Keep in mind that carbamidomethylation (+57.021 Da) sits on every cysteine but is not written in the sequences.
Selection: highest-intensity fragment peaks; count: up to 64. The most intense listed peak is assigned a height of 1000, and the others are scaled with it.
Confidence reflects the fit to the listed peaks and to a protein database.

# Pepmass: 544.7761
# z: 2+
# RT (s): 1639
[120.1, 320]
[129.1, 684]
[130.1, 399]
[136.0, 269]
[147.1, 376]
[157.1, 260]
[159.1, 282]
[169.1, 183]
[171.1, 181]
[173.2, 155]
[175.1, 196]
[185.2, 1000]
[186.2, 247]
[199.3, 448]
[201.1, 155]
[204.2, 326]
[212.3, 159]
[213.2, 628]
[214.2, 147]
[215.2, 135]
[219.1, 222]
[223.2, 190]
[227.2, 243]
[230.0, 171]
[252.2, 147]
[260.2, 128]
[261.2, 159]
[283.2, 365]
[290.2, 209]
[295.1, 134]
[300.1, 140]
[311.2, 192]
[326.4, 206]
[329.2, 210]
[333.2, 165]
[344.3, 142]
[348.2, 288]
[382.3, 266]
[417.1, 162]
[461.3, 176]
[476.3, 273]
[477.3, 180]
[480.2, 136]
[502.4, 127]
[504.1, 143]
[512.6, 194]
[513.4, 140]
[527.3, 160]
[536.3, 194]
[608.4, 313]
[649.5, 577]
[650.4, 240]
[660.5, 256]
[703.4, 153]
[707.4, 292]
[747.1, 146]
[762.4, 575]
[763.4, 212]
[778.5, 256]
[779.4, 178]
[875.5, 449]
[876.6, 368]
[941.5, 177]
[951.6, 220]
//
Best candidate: M[Oxidation]YAVFISGGK, probability 99%
Modifications: oxidation on M1 | Calculated monoisotopic mass: 1087.5372 Da | Source protein: Large ribosomal subunit protein bL21 (rplU, P57467) | Residues: 1-10 | Neutral mass: 1087.538 Da | Order not shown by the fragments: none
Annotation:
120.1	immonium F
129.1	y1-H2O
136.0	immonium Y
147.1	y1
204.2	y2
261.2	y3
283.2	a2
311.2	b2
348.2	y4
382.3	b3
461.3	y5
608.4	y6
707.4	y7
778.5	y8
941.5	y9

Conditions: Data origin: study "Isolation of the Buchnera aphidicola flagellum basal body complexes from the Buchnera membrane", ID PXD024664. Sample from Buchnera aphidicola str. APS (Acyrthosiphon pisum). Proteolytic enzyme: trypsin. For these measurements the instrument was Orbitrap Fusion. MS2 resolution: low (0.5 m/z tolerance).